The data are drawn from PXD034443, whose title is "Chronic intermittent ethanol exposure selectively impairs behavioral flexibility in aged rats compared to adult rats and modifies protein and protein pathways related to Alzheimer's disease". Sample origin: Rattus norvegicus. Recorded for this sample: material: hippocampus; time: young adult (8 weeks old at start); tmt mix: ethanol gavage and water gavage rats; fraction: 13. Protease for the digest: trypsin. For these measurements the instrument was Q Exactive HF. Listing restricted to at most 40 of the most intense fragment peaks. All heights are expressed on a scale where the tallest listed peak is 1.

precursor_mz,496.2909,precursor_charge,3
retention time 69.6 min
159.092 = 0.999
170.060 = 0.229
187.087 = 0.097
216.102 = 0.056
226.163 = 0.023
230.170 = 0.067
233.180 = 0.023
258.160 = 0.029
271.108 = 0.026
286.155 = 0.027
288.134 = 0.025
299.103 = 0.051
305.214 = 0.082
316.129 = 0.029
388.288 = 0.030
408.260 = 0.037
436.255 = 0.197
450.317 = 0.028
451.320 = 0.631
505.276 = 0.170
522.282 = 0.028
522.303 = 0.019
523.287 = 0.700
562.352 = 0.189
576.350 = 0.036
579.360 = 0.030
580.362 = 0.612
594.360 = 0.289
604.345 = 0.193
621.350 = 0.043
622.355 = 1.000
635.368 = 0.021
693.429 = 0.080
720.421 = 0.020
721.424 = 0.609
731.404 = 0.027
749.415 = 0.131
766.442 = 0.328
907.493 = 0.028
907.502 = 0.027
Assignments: 622.36 b3+, 159.09 W immonium, 523.29 b2+, 451.32 y1+, 580.36 y2+, 721.42 b4+, 766.44 y3+, 594.36 a3+, 436.26 b1+, 604.35 b3-H2O+, 562.35 y2-H2O+, 505.28 b2-H2O+, 749.42 y3-NH3+, 305.21 whole tag, 693.43 a4+, 408.26 a1+, 316.13 WE internal, 258.16 VW-CO internal, 907.50 b5+, 286.16 VW internal, 288.13 WE-CO internal, 226.16 y1++
Potential peptides:
1. (tmtpro)-MSVVWEK(tmtpro): secure
PTMs: a TMTpro tag on the N-terminus and a TMTpro tag on K7 | Elemental formula: C56[13C]14H113N11[15N]4O17S | Error: -0.1 ppm | Bond coverage: 6 of 6 | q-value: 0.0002 | From protein: Dihydropyrimidinase-related protein 4 (Dpysl4, Q62951) | Precursor neutral mass: 1485.851 Da